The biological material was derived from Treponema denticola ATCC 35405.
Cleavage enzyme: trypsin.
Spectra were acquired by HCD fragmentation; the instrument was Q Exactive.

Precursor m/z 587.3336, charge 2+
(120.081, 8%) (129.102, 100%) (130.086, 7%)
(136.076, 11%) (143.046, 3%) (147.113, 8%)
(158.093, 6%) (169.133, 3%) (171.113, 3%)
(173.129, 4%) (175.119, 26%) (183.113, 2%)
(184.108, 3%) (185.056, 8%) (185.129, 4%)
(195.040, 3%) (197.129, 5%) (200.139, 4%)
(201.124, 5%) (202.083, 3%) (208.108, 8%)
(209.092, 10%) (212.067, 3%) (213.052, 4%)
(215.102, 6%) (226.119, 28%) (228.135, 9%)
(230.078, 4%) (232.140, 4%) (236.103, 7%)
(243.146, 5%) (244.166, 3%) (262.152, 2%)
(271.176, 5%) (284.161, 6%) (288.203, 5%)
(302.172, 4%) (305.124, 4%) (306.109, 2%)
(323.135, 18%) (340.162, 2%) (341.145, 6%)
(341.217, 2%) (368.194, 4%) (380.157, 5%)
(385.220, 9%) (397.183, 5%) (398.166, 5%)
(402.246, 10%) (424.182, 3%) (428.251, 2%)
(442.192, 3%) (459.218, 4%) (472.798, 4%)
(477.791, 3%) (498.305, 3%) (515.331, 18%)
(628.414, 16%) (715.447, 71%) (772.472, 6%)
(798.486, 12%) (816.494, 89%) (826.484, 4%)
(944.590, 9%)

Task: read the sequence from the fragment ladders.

The precursor at m/z 587.3336, charge 2+, has a neutral mass of 1172.653 Da.

Here is the y series, read from the C-terminus and starting from water plus a proton (19.018):
y1 175.119: +156.101 = R
y2 288.203: +113.084 = L/I
y3 402.246: +114.043 = N
y4 515.331: +113.085 = L/I
y5 628.414: +113.083 = L/I
y6 715.447: +87.033 = S
y7 816.494: +101.047 = T
y8 944.590: +128.096 = K
Remaining mass between the last y ion and MH+: 229.07 = perhaps D + N (order unknown)

The b ions, taken from the N-terminus, build up from a proton (1.007):
b2 230.078: +229.071 = perhaps D + N (order unknown)
b4 459.218: +229.140 = perhaps K + T (order unknown)

What the steps support is <229.071>KTSLLNLR; they leave the rest open. L stands for leucine or isoleucine, which have the same mass.

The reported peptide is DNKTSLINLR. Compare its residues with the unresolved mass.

The gap of 229.071 is DN, calculated 229.070.
The peptide's calculated mass is 1172.651 Da.

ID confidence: 99%
Annotation: y1 at 175.119, y2 at 288.203, y3 at 402.246, y4 at 515.331, y5 at 628.414, y6 at 715.447, y7 at 816.494, y8 at 944.590, y8 2+ at 472.798, b2 at 230.078, b4 at 459.218, y1-NH3 at 158.093, y2-NH3 at 271.176, y3-NH3 at 385.220, y4-NH3 at 498.305, y7-H2O at 798.486, b2-H2O at 212.067, b2-NH3 at 213.052, b3-H2O at 340.162, b3-NH3 at 341.145, b4-NH3 at 442.192, a2 at 202.083, internal SL-CO at 173.129, internal SL-H2O at 183.113, internal IN-CO at 200.139, internal SL at 201.124, internal IN at 228.135, internal NK at 243.146, internal TSL-H2O at 284.161, internal TSL at 302.172, internal LIN at 341.217, internal SLIN at 428.251